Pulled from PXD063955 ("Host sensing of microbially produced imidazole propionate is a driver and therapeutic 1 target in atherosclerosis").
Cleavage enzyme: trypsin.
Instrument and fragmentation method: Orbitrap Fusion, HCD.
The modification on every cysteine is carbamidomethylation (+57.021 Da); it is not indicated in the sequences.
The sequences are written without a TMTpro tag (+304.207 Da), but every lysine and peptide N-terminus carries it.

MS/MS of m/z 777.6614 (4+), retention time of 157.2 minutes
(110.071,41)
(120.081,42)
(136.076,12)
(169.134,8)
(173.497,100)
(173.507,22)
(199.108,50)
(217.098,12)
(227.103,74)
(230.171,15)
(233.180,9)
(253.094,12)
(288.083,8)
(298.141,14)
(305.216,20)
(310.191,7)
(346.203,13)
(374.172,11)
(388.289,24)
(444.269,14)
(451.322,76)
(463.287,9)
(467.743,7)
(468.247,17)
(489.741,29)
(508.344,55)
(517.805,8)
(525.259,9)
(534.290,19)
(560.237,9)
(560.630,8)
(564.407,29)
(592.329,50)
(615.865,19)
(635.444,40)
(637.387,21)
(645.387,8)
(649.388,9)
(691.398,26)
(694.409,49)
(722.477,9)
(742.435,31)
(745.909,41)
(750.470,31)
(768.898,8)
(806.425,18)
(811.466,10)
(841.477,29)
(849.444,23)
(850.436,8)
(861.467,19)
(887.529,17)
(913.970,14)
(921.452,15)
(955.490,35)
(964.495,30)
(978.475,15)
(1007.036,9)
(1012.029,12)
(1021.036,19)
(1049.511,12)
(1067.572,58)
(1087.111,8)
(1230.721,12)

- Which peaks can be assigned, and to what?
  451.322 (y1+ +K) | 508.344 (y2+ +G) | 637.387 (y3+ +E) | 694.409 (y4+ +G) | 841.477 (y5+ +F) | 1067.572 (y7+ +PE) | 534.290 (y7++) | 463.287 (b2+ +SA) | 592.329 (b3+ +E) | 691.398 (b4+ +V) | 806.425 (b5+ +D) | 921.452 (b6+ +D) | 978.475 (b7+ +G) | 1049.511 (b8+ +A) | 849.444 (b11++ +SEK) | 913.970 (b12++ +E) | 964.495 (b13++ +T) | 1021.036 (b14++ +L) | 310.191 (y3-H2O++) | 955.490 (b13-H2O++) | 1012.029 (b14-H2O++) | 199.108 (internal PE-CO) | 227.103 (internal PE) | 288.083 (internal DDG) | 374.172 (internal PEF) | 560.237 (internal PEFGE) | 649.388 (internal SEK) | 120.081 (F immonium) | 305.216 (whole tag)

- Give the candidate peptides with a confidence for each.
  SAEVDDGASEKETLPEFGEGK
Posterior probability: 99%

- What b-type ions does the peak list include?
  b2, b3, b4, b5, b6, b7, b8, b11, b12, b13 and b14.

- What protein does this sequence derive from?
  HEAT repeat-containing protein 5A (Heatr5a, Q5PRF0), residues 1647 to 1667.

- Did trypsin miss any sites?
  Missed after K11; count 1.

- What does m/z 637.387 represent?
  The ion at m/z 637.387 is y3+, corresponding to the last 3 residues (EGK), charge 1+.